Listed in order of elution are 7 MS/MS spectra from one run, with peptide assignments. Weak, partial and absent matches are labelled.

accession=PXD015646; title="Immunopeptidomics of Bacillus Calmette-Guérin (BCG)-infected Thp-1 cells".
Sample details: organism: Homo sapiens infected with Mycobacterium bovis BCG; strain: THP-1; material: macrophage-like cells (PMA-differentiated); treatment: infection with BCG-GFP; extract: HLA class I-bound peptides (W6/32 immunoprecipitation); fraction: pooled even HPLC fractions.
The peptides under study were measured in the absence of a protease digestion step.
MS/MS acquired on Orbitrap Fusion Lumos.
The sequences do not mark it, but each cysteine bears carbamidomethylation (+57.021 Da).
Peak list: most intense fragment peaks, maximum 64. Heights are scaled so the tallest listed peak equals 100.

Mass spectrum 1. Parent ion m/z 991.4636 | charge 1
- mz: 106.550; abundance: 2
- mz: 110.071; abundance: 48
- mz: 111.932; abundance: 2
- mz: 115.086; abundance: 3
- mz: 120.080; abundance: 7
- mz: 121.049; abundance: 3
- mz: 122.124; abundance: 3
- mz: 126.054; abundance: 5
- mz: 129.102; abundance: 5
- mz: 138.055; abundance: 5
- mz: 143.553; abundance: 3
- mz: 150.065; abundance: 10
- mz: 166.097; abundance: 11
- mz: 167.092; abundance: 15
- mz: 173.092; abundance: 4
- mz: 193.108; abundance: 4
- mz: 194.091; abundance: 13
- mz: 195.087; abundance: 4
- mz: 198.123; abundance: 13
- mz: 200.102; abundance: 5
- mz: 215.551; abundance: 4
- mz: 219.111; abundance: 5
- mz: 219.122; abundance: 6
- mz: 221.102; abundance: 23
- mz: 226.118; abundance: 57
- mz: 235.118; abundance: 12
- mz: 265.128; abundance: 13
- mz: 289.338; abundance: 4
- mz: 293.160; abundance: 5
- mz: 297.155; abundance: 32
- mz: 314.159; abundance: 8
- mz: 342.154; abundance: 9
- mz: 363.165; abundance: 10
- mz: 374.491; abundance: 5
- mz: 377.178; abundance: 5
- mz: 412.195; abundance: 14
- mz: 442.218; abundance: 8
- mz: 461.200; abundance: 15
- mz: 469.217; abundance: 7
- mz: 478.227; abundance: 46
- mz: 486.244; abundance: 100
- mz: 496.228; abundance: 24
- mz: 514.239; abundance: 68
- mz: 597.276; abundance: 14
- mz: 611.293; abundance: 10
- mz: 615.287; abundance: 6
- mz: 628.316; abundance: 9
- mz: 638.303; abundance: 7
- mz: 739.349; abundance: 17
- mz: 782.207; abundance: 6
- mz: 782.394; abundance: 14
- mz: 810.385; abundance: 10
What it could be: {"TAFGHPQAY": "99%"}
Molecular formula: C46H62N12O13 | Calculated mass: 990.4559 Da | Error: +0.4 ppm | Share of listed intensity explained: 58% | Protein match: Sorting nexin-9 (SNX9, Q9Y5X1) | Precursor neutral mass: 990.456 Da
Assigned peaks: 110.071 -> imm. H; 120.080 -> imm. F; 173.092 -> b2; 297.155 -> internal-PQA; 342.154 -> internal-FGH; 363.165 -> y3-H2O; 377.178 -> b4; 461.200 -> y4-NH3; 478.227 -> y4; 486.244 -> a5; 496.228 -> b5-H2O; 514.239 -> b5; 611.293 -> b6; 615.287 -> y5; 739.349 -> b7; 782.394 -> a8; 810.385 -> b8

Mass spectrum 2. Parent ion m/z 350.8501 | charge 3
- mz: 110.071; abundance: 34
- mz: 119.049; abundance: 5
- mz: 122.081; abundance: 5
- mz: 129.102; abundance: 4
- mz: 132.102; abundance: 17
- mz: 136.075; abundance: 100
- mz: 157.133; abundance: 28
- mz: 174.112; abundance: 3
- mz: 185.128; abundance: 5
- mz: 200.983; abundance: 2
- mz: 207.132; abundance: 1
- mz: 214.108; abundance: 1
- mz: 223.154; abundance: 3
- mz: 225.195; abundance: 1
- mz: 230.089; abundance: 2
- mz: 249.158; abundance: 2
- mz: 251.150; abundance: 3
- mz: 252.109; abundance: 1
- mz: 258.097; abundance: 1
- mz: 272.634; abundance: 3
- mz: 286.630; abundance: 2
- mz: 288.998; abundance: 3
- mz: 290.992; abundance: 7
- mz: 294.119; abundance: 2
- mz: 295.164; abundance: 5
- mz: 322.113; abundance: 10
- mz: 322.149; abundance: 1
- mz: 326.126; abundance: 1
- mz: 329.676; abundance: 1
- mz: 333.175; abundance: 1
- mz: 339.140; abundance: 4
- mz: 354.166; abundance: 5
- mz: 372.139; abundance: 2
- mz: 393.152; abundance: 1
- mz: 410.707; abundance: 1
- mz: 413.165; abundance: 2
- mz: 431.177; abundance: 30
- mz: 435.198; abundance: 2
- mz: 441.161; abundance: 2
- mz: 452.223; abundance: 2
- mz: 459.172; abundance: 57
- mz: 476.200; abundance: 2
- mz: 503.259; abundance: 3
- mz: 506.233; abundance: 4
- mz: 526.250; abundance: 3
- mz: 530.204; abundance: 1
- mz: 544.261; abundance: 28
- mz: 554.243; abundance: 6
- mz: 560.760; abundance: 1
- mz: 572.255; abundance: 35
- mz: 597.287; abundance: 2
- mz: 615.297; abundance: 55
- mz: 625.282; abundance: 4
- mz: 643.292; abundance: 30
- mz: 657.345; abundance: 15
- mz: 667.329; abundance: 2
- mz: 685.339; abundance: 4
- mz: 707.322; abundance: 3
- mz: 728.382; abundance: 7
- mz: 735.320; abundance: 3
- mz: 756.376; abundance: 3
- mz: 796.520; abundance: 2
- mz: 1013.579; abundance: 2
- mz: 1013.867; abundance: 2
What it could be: {"DLDDLAILY": "99%"}
Molecular formula: C48H75N9O17 | Calculated mass: 1049.5281 Da | Error: +0.4 ppm | Share of listed intensity explained: 68% | Protein match: FGGY carbohydrate kinase domain-containing protein (FGGY, Q96C11) | Precursor neutral mass: 1049.528 Da
Assigned peaks: 136.075 -> imm. Y; 157.133 -> internal-LA-CO; 185.128 -> internal-LA; 295.164 -> y2; 431.177 -> a4; 441.161 -> b4-H2O; 459.172 -> b4; 544.261 -> a5; 554.243 -> b5-H2O; 572.255 -> b5; 615.297 -> a6; 625.282 -> b6-H2O; 643.292 -> b6; 728.382 -> a7; 756.376 -> b7

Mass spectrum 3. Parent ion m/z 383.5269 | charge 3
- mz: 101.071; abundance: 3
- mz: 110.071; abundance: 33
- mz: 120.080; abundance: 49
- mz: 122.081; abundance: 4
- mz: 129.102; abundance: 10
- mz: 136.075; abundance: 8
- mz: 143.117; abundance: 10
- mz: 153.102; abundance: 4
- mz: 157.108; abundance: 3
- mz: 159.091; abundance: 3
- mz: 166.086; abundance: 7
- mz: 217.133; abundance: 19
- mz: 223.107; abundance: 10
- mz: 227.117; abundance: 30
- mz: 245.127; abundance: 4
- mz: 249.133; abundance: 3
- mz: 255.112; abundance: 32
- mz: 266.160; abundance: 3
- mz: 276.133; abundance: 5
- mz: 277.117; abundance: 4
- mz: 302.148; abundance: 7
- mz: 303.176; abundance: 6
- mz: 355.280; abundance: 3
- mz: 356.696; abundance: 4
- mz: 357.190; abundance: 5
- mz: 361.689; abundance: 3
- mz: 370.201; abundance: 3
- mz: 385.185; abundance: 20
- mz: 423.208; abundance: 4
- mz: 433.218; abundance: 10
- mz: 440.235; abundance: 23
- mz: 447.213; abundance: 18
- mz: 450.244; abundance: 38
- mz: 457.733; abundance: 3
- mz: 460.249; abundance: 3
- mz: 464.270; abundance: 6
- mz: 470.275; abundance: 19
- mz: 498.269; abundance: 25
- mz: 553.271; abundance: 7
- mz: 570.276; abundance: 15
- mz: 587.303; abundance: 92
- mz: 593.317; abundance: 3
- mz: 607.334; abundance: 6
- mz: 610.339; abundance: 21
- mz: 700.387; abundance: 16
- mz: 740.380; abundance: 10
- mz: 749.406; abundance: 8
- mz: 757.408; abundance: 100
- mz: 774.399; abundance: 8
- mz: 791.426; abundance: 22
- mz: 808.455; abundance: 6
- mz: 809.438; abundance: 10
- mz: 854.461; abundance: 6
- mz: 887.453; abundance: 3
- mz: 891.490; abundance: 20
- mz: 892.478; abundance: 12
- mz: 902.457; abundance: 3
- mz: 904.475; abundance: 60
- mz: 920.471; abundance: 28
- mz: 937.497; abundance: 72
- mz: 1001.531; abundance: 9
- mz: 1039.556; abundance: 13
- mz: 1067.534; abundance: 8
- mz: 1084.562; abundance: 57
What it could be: {"M(+15.99)PFGLHRQF": "99%"}
Molecular formula: C53H77N15O12S | Calculated mass: 1147.5597 Da | Error: -0.7 ppm | Share of listed intensity explained: 53% | Protein match: DNA-directed RNA polymerase I subunit RPA1 (POLR1A, O95602) | Precursor neutral mass: 1147.559 Da
Assigned peaks: 101.071 -> imm. Q; 110.071 -> imm. H; 120.080 -> imm. F; 166.086 -> y1; 217.133 -> internal-PF-CO; 245.127 -> internal-PF; 276.133 -> y2-H2O; 277.117 -> y2-NH3; 302.148 -> internal-PFG; 385.185 -> b4-CH4SO; 433.218 -> y3-NH3; 450.244 -> y3; 464.270 -> internal-GLHR; 498.269 -> b5-CH4SO; 570.276 -> y4-NH3; 587.303 -> y4; 700.387 -> y5; 740.380 -> y6-NH3; 757.408 -> y6; 791.426 -> b7-CH4SO; 887.453 -> y7-NH3; 904.475 -> y7; 1001.531 -> y8

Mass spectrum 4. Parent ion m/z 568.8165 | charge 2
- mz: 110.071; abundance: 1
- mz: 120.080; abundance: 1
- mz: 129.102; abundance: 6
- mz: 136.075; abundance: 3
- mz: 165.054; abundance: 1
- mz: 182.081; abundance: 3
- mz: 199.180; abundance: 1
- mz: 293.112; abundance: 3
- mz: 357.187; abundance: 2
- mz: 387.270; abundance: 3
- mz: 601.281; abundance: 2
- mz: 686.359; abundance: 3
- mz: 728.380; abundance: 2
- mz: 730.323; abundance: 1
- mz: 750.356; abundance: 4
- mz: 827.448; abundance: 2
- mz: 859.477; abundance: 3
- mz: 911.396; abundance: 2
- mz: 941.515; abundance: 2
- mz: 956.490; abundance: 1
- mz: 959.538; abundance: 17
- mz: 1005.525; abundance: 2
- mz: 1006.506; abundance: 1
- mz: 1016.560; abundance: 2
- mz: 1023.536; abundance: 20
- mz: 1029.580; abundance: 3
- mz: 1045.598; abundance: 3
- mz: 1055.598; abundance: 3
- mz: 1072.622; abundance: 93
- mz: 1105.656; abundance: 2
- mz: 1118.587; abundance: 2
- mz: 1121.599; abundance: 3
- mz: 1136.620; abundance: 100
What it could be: {"IM(+15.99)FRGEVRL": "90%"}
Molecular formula: C50H85N15O13S | Calculated mass: 1135.6172 Da | Error: +1.1 ppm | Share of listed intensity explained: 52% | Precursor neutral mass: 1135.618 Da
Assigned peaks: 120.080 -> imm. F; 387.270 -> y3; 686.359 -> b6-CH4SO; 750.356 -> b6; 859.477 -> y7-NH3; 959.538 -> y8-CH4SO; 1005.525 -> b8; 1006.506 -> y8-NH3; 1023.536 -> y8; 1136.620 -> precursor

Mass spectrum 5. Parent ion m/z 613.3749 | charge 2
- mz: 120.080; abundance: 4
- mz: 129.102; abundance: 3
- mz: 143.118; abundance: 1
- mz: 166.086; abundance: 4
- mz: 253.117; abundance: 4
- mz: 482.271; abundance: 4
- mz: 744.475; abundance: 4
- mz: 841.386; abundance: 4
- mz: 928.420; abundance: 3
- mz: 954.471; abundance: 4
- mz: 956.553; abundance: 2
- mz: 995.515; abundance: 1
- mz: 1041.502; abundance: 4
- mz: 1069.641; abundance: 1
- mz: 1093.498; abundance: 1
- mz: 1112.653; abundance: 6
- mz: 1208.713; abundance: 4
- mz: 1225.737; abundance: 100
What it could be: {"RLPDVRFLIP": "80%", "RLPDVPRIFL": "10%"}
Precursor neutral mass: 1224.735 Da
Assigned peaks (first sequence): 120.080 -> imm. F; 482.271 -> b4; 744.475 -> y6; 956.553 -> y8; 1069.641 -> y9; 1225.737 -> precursor

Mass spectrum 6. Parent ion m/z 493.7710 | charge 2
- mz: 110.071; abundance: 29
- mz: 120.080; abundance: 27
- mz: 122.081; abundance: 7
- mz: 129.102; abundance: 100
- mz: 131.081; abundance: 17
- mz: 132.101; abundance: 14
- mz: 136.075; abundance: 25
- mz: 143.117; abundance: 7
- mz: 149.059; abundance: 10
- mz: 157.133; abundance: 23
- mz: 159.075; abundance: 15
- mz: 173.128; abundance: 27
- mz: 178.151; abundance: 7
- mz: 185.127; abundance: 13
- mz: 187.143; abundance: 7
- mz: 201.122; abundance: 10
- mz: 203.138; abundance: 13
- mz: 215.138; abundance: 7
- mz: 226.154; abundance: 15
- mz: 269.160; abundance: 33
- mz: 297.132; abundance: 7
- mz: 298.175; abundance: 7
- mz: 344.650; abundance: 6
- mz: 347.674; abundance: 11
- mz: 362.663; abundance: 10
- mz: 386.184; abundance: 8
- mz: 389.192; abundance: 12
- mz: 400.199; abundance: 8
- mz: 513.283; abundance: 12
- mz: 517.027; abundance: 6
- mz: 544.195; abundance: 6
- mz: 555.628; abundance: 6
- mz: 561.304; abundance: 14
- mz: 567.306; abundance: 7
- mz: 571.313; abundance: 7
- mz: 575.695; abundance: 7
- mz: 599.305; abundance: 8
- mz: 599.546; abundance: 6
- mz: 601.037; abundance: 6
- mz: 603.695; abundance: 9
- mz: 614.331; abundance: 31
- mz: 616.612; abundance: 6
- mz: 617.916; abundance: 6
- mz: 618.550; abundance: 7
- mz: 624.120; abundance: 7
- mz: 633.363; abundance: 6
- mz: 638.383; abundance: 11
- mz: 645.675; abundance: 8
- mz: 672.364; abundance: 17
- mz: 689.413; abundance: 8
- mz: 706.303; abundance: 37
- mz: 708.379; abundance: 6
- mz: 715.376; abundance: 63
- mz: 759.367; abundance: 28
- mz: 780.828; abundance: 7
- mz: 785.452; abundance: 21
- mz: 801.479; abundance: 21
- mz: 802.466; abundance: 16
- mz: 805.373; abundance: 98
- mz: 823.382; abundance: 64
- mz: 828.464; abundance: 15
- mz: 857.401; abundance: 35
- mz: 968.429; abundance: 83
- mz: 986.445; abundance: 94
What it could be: {"SAITTLMHL": "99%"}
Molecular formula: C43H75N11O13S | Calculated mass: 985.5267 Da | Error: +0.8 ppm | Share of listed intensity explained: 19% | Protein match: Armadillo repeat-containing protein 7 (ARMC7, Q9H6L4) | Precursor neutral mass: 985.527 Da
Assigned peaks: 110.071 -> imm. H; 131.081 -> a2; 132.101 -> y1; 159.075 -> b2; 269.160 -> y2; 400.199 -> y3; 513.283 -> y4; 614.331 -> y5; 715.376 -> y6; 828.464 -> y7

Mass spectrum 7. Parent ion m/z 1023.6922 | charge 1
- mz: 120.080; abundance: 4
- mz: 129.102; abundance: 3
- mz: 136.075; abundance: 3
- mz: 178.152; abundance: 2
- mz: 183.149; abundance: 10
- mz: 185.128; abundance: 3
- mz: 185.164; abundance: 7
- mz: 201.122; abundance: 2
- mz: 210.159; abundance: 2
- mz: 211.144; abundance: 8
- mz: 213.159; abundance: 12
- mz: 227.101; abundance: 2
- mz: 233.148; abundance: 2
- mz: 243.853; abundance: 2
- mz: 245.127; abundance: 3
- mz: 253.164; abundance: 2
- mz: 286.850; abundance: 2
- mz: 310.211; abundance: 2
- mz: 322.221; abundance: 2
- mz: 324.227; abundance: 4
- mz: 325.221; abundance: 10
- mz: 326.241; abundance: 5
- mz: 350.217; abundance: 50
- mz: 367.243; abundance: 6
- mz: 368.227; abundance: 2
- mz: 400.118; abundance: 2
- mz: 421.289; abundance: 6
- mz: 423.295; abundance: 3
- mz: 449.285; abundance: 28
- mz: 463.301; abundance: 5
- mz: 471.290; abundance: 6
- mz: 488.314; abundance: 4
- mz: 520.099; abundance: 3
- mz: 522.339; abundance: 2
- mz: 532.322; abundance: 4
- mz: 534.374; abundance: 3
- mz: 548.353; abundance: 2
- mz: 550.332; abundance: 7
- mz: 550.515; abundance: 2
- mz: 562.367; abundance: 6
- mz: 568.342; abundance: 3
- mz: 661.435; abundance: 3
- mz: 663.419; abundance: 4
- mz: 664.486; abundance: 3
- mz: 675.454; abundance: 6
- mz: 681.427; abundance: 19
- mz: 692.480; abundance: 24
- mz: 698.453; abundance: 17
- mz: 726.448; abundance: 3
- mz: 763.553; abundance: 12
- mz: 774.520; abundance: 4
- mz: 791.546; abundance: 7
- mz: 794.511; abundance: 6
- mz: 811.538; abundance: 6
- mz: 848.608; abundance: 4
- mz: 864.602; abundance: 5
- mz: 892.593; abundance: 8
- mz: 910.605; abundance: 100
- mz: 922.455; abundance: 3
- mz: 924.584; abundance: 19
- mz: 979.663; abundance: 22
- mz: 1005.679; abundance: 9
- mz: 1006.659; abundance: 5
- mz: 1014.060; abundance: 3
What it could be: {"VLLPLRVTL": "98%"}
Molecular formula: C49H90N12O11 | Calculated mass: 1022.6852 Da | Error: -0.3 ppm | Share of listed intensity explained: 34% | Protein match: Glycerol-3-phosphate acyltransferase 3 (GPAT3, Q53EU6) | Precursor neutral mass: 1022.685 Da
Assigned peaks: 185.164 -> a2; 213.159 -> b2; 233.148 -> y2; 324.227 -> internal-LLP; 326.241 -> b3; 367.243 -> internal-PLR; 423.295 -> b4; 471.290 -> y4-NH3; 488.314 -> y4; 664.486 -> a6; 675.454 -> b6-NH3; 681.427 -> y6-NH3; 692.480 -> b6; 698.453 -> y6; 763.553 -> a7; 774.520 -> b7-NH3; 791.546 -> b7; 794.511 -> y7-NH3; 811.538 -> y7; 864.602 -> a8; 892.593 -> b8; 1005.679 -> precursor-H2O; 1006.659 -> precursor-NH3